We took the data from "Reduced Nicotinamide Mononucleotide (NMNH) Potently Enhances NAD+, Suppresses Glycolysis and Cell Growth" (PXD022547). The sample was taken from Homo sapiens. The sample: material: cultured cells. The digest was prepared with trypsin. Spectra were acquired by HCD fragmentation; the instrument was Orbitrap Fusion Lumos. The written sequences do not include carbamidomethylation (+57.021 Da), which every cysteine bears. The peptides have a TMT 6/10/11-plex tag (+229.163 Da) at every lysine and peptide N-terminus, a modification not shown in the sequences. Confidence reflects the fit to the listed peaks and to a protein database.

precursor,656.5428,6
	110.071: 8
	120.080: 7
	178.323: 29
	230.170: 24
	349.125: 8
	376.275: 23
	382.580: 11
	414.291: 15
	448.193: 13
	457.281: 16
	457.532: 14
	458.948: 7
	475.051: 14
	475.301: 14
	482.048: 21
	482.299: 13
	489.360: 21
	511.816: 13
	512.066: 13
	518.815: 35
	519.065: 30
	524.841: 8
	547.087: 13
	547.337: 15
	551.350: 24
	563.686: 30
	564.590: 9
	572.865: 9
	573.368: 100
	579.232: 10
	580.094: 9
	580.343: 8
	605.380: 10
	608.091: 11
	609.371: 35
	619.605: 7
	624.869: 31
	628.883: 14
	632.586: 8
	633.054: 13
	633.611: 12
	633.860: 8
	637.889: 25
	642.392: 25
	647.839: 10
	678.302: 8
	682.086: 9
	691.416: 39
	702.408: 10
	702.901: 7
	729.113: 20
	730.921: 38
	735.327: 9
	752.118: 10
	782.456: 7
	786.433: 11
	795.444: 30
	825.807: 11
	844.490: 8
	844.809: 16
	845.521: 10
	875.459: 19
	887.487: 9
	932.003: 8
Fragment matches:
ion	m/z
y(1)	376.275
y(2)	489.360
y(4)	691.416
y(5) 2+	524.841
y(6) 2+	573.368
y(6) 3+	382.580
y(7) 2+	637.889
y(8) 2+	702.408
y(9) 2+	730.921
y(10) 2+	795.444
y(11) 2+	875.459
y(12) 2+	932.003
b(2)	414.291
b(3)	551.350
b(9) 3+	563.686
b(10) 3+	609.371
b(11) 3+	642.392
b(13) 3+	729.113
b(14) 3+	782.456
b(17) 3+	887.487
y(7)-H2O 2+	628.883
y(10)-H2O 2+	786.433
imm(H)	110.071
imm(F)	120.080
cleaved tag	230.170
Sequence: LAHPNKPKDHVFLCEGEEPKSDLK
Match probability: 0.99
Backbone bonds with an ion: 16 of 23
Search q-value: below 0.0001
Source protein: Jupiter microtubule associated homolog 2 (JPT2, Q9H910)
Protein positions: 105-128
Organism: Homo sapiens
Stretches of unproven order: L1-A2, P4-D9, S21-D22